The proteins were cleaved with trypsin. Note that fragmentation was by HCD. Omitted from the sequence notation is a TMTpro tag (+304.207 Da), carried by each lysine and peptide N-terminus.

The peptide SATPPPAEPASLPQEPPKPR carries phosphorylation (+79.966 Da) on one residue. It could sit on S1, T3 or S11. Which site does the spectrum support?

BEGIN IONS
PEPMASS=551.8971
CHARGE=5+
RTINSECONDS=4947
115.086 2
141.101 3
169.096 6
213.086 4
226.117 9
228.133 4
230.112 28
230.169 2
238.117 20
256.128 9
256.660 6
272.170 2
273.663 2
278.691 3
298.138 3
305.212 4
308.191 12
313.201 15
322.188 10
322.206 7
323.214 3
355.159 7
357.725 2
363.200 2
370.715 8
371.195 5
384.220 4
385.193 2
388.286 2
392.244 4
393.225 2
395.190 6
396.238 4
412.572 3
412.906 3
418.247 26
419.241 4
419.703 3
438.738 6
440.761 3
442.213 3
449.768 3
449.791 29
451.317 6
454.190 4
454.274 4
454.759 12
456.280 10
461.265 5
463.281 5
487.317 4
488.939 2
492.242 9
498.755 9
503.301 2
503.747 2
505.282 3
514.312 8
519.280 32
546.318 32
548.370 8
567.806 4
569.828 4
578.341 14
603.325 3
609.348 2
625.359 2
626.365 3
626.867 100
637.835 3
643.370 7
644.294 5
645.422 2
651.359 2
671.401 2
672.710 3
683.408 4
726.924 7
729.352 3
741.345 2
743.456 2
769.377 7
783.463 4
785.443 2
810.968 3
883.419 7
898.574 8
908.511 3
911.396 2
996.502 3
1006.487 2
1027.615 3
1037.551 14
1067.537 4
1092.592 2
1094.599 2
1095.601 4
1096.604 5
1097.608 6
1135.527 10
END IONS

site: T3 | peptide: SAT[Phospho]PPPAEPASLPQEPPKPR. Evidence: b(1) at 392.244 and b(2) at 463.281. Fits T3. Does not fit S1. b(3) at 644.294, y(10)^2+ at 726.924 and b(8) at 1135.527 will fit T3 but will not fit S11.

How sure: 99%
Assignments: 141.101 = int PA-CO, 169.096 = int PA, 226.117 = int PQ, 238.117 = int PAS-H2O, 256.128 = int PAS, 272.170 = y(2), 298.138 = int PAE, 305.212 = cleaved tag, 355.159 = int PQE, 363.200 = int PPPA, 392.244 = b(1), 395.190 = int PPAE, 418.247 = y(8)^3+, 449.791 = y(5)^2+, 463.281 = b(2), 492.242 = int PPPAE, 514.312 = y(6)^2+, 546.318 = b(3)-H3PO4, 569.828 = y(7)-NH3^2+, 578.341 = y(7)^2+, 626.867 = y(8)^2+, 643.370 = b(4)-H3PO4, 644.294 = b(3), 683.408 = y(9)^2+, 726.924 = y(10)^2+, 741.345 = b(4), 810.968 = y(12)^2+, 898.574 = y(5), 908.511 = b(7)-H3PO4, 1006.487 = b(7), 1027.615 = y(6), 1037.551 = b(8)-H3PO4, 1135.527 = b(8)